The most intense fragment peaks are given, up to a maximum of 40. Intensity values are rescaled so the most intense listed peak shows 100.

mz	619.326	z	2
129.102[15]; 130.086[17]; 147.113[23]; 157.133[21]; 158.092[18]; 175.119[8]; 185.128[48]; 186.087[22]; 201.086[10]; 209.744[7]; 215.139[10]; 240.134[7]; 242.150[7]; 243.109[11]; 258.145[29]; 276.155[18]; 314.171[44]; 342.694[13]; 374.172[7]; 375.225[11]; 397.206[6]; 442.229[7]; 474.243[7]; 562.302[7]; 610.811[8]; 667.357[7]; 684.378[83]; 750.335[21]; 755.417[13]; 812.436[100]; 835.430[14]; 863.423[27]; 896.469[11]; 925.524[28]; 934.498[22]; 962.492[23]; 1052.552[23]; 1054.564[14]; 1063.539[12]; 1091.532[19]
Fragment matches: 258.145 is y2-H2O, 863.423 is b9, 1052.552 is y10, 147.113 is y1, 962.492 is b10, 186.087 is b2, 934.498 is a10, 750.335 is b8, 1091.532 is b11, 276.155 is y2, 158.092 is a2, 130.086 is y1-NH3, 129.102 is y1-H2O, 835.430 is a9, 1063.539 is a11, 243.109 is b3, 896.469 is y8, 375.225 is y3, 610.811 is precursor-NH3++, 562.302 is y11++
First choice: NAGVEGSLIVEK plus a sodium ion in place of a proton (+21.982 Da), site not determined (prob. 90%)
Source protein: 60 kDa heat shock protein, mitochondrial (HSPD1, P10809) | Residues: 482-493 | Observed mass: 1236.637 Da

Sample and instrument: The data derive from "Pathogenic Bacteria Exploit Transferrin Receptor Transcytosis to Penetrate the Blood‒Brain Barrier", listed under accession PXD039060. Sample: Homo sapiens. Sample details: strain: HBMEC (human brain microvascular endothelial cells). Cleavage enzyme: trypsin. Acquisition details: instrument Q Exactive HF, fragmentation HCD.